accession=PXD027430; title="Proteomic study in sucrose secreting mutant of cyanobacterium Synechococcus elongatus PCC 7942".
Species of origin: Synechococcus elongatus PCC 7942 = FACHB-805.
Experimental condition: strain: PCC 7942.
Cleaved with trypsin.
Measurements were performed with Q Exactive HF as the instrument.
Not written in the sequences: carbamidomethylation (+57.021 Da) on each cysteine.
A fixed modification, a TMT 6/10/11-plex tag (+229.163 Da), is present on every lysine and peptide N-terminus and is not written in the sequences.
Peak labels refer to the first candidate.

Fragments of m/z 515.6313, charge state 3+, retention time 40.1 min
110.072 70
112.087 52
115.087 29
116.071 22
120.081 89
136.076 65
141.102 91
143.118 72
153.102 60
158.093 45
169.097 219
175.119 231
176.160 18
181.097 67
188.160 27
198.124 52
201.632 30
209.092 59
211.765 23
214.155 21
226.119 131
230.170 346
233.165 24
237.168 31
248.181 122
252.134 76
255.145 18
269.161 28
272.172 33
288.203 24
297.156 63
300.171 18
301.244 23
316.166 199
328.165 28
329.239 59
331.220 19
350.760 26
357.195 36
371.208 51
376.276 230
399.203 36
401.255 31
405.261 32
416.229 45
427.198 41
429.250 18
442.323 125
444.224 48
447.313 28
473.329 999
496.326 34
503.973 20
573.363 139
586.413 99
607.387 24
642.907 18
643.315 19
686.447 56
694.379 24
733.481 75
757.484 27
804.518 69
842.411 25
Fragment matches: 175.119 [y1]; 331.220 [y2]; 201.632 [y3++]; 329.239 [b1]; 442.323 [b2]; 573.363 [b3]; 686.447 [b4]; 757.484 [b5]; 158.093 [y1-NH3]; 643.315 [y5-NH3]; 842.411 [y7-NH3]; 301.244 [a1]; 112.087 [Imm-R-NH3]; 230.170 [whole tag]
First choice: VIMLAQEEARR (99%)
Molecular formula: C63[13C]4H118N19[15N]O19S; Calculated mass: 1543.8707 Da; Share of listed intensity explained: 24%; Bonds covered: 8 of 10